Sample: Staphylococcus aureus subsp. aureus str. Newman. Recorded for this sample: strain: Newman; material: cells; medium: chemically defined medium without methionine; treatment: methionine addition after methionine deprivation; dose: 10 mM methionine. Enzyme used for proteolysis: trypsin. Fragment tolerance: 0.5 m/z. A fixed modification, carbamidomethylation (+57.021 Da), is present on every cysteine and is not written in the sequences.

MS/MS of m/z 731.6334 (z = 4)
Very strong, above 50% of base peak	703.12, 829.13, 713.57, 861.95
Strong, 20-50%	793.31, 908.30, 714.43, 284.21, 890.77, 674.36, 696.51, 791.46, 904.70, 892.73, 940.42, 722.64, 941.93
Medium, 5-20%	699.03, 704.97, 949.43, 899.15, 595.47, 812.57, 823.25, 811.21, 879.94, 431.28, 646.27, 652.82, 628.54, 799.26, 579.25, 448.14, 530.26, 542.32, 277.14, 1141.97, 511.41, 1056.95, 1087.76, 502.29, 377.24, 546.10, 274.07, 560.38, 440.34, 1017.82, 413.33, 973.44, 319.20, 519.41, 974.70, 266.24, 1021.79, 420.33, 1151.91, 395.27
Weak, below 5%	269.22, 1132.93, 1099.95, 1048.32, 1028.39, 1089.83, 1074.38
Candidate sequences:
* DPQVISHLHEAIDK[+8.0142]GTSFGASTLLENK[+8.0142] [very strong, 99%]
Calculated monoisotopic mass: 2922.5058 Da
Matched intensity: 31%
From protein: Glutamate-1-semialdehyde 2,1-aminomutase 1 (hemL1, A6QHK1)
Residues: 70-96
Taxon: Staphylococcus aureus
Assigned peaks:
ion	m/z
y2	269.22
b4	440.34
y4	511.41
b20+++	704.97
y22+++	791.46
y7	812.57
y23+++	829.13
y24+++	861.95
b8	890.77
y25+++	904.70
y9 or y18-H2O++	940.42
y18++	949.43
y19++	1017.82
b20++	1056.95
y20++	1074.38
y10	1087.76